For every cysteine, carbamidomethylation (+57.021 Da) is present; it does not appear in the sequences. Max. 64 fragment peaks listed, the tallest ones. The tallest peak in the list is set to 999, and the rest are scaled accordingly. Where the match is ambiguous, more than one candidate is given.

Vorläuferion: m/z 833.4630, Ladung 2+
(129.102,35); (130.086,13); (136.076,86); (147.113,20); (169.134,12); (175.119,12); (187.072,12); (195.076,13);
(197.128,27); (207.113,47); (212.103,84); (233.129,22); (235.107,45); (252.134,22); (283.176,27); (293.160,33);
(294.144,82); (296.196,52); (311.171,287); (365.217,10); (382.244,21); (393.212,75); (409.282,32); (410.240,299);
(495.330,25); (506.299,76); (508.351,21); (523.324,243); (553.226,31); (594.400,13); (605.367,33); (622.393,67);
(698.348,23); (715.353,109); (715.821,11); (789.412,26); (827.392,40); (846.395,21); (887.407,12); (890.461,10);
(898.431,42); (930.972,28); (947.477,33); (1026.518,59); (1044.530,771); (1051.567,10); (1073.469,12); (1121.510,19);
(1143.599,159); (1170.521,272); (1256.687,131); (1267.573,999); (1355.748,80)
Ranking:
#1 NPVVIVPGTGGSQIEAK	0.99
Modifications: none; Calculated monoisotopic mass: 1664.9097 Da; Protein: Group XV phospholipase A2 (NEMVEDRAFT_v1g192479, A7SQQ2); Protein's organism: Nematostella vectensis; Order not fixed by the main ion series: N1-P2, G10-A16
Labelled peaks:
(129.102,35) y1-H2O; (130.086,13) y1-NH3; (136.076,86) ?; (147.113,20) y1; (169.134,12) PV-CO internal; (175.119,12) ?; (187.072,12) ?; (195.076,13) b2-NH3;
(197.128,27) PV internal; (207.113,47) ?; (212.103,84) b2; (233.129,22) ?; (235.107,45) ?; (252.134,22) ?; (283.176,27) a3; (293.160,33) b3-H2O;
(294.144,82) b3-NH3; (296.196,52) PVV internal; (311.171,287) b3; (365.217,10) ?; (382.244,21) a4; (393.212,75) b4-NH3; (409.282,32) PVVI internal; (410.240,299) b4;
(495.330,25) a5; (506.299,76) b5-NH3; (508.351,21) PVVIV internal; (523.324,243) b5; (553.226,31) ?; (594.400,13) a6; (605.367,33) b6-NH3; (622.393,67) b6;
(698.348,23) ?; (715.353,109) ?; (715.821,11) ?; (789.412,26) y8; (827.392,40) ?; (846.395,21) ?; (887.407,12) ?; (890.461,10) y9;
(898.431,42) ?; (930.972,28) ?; (947.477,33) y10; (1026.518,59) y11-H2O; (1044.530,771) y11; (1051.567,10) ?; (1073.469,12) ?; (1121.510,19) ?;
(1143.599,159) y12; (1170.521,272) ?; (1256.687,131) y13; (1267.573,999) ?; (1355.748,80) y14

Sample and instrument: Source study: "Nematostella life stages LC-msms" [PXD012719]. This sample is of Nematostella vectensis origin. Peptides were generated by digestion with trypsin. The experiment used Q Exactive as its mass spectrometer. The peak lists were processed by MaxQuant, which moves fragments of known charge to their 1+ m/z.